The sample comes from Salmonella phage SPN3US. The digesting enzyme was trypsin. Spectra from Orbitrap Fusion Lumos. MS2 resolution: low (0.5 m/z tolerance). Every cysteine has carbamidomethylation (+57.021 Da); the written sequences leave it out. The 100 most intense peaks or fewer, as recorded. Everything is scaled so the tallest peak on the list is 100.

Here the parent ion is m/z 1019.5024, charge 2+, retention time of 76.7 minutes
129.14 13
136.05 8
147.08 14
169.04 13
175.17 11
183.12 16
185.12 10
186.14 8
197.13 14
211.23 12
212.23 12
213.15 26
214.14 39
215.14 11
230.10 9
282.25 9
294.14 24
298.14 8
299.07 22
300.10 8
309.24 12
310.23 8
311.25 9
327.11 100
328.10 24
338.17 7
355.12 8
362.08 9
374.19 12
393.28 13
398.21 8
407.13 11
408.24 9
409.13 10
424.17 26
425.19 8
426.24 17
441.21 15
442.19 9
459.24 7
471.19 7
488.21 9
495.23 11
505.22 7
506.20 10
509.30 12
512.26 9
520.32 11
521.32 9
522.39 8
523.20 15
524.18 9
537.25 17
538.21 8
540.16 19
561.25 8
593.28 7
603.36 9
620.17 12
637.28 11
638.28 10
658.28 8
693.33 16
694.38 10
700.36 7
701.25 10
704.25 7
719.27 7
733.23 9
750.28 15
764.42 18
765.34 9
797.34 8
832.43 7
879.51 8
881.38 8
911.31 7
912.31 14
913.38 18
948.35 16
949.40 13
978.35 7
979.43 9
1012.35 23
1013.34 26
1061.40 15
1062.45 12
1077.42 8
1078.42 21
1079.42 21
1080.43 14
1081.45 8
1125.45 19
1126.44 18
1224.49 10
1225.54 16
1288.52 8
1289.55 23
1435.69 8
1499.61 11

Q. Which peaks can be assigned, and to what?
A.
ion	m/z
y1	147.08
y3	393.28
y6	693.33
y7	764.42
y8	911.31
y9	1012.35
y10	1125.45
y11	1288.52
b2	214.14
b3	311.25
b4	426.24
b5	540.16
b6	637.28
b7	750.28
b8	913.38
y1-18	129.14
y4-17	505.22
b2-17	197.13
b4-17	409.13
b5-17	523.20
b6-17	620.17
b7-17	733.23
b14-17	1499.61
a4	398.21
a5	512.26
y2 or b3-17	294.14
imm(Y)	136.05
y7 M+1	765.34

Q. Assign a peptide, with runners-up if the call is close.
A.
1. VNPDNPIYLTM(ox)AGNEVFK	0.99

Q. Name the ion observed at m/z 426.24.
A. What appears at m/z 426.24 is b4, namely the first 4 residues (VNPD), charge 1+.

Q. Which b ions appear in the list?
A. b2, b3, b4, b5, b6, b7 and b8.